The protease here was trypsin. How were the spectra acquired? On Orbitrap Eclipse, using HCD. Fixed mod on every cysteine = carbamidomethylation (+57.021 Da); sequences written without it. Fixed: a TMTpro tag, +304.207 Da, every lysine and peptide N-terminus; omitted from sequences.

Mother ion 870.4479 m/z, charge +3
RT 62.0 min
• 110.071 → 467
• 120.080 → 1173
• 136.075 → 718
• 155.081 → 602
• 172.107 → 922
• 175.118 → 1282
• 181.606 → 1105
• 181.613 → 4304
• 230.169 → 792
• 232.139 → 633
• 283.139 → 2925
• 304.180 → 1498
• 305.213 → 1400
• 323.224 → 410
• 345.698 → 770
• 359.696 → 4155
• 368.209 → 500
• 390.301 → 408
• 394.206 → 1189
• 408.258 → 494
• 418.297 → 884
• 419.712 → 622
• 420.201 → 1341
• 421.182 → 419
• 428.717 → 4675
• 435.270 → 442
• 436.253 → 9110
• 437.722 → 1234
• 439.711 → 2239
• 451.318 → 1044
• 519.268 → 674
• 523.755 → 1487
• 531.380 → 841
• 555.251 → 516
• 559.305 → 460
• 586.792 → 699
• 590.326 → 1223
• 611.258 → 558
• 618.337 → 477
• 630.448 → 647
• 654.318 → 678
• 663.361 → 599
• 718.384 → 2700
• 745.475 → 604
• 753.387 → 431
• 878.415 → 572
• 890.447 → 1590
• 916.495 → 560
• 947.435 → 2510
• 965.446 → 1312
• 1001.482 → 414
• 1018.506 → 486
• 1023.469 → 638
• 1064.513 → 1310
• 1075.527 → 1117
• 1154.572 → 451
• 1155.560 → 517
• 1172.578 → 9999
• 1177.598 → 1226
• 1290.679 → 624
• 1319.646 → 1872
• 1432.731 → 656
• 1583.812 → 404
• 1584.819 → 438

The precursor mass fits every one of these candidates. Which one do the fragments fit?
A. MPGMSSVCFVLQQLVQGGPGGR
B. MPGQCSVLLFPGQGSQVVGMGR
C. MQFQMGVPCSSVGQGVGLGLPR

Candidate B, MPGQCSVLLFPGQGSQVVGMGR. Matches (b and y ions) = 4 for A, 20 for B and 2 for C.

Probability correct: 99%
Peak assignments: imm(F) (120.080), internal PG (155.081), y1 (175.118), y2 (232.139), internal PGQ (283.139), cleaved tag (305.213), a1 (408.258), y4 (420.201), b1 (436.253), y5 (519.268), internal PGQGSQ (555.251), y12²⁺ (586.792), b3 (590.326), y6 (618.337), b4 (718.384), b5 (878.415), y9 (890.447), b6-H2O (947.435), b6 (965.446), y10-NH3 (1001.482), y10 (1018.506), b7 (1064.513), y11 (1075.527), y12-H2O (1154.572), y12-NH3 (1155.560), y12 (1172.578), b8 (1177.598), b9 (1290.679), y13 (1319.646), y14 (1432.731)